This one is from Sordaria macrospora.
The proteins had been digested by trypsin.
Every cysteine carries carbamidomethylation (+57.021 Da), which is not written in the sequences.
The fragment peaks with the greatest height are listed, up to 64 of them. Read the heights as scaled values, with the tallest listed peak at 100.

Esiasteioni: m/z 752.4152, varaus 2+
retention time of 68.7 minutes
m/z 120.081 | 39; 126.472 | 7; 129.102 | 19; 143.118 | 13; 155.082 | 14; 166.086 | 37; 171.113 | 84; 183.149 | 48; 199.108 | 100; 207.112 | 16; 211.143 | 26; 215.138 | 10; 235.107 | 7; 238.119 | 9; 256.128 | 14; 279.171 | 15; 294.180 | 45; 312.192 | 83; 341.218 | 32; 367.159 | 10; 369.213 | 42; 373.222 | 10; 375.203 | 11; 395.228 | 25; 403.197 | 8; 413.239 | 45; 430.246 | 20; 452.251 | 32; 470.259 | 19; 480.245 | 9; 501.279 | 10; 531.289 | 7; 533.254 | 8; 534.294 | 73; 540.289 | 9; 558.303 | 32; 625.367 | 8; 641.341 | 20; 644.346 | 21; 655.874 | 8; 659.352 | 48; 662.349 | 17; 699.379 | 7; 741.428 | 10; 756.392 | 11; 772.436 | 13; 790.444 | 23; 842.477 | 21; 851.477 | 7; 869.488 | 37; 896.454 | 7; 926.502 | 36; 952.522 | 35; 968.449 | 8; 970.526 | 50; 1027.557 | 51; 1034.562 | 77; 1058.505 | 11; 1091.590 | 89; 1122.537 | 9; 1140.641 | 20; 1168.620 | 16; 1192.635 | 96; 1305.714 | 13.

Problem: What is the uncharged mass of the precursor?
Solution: 1502.816 Da, i.e. (m/z − 1.00728) × 2.

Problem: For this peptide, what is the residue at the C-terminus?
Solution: Phenylalanine, symbol F.

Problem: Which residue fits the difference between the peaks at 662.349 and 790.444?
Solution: For a gap of 128.095, the match is lysine (K), with residue mass 128.095.

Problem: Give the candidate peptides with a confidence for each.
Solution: TPITGPFKQPTGLF
How sure: 99%
Competing matches: none close

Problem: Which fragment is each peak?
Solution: y1 = 166.09; y2 = 279.17; y5 = 534.29; y6 = 662.35; y7 = 790.44; y9 = 1034.56; y10 = 1091.59; y11 = 1192.64; y12 = 1305.71; b2 = 199.11; b3 = 312.19; b4 = 413.24; b5 = 470.26; b8 = 842.48; b9 = 970.53; b11 = 1168.62; y6-H2O = 644.35; y7-H2O = 772.44; b3-H2O = 294.18; b4-H2O = 395.23; b5-H2O = 452.25; b9-H2O = 952.52; a2 = 171.11; a11 = 1140.64; int. GP = 155.08; int. PI-CO = 183.15; int. PI = 211.14; int. IT = 215.14; int. TGP-H2O = 238.12; int. TGP = 256.13; int. PITG = 369.21; int. PFK = 373.22; int. TGPF = 403.20; int. GPFK = 430.25; int. PFKQ = 501.28; int. PFKQPT = 699.38; immonium F = 120.08

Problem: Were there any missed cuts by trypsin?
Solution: Total missed: 1 (after K8).

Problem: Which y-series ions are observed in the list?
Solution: y1, y2, y5, y6, y7, y9, y10, y11 and y12.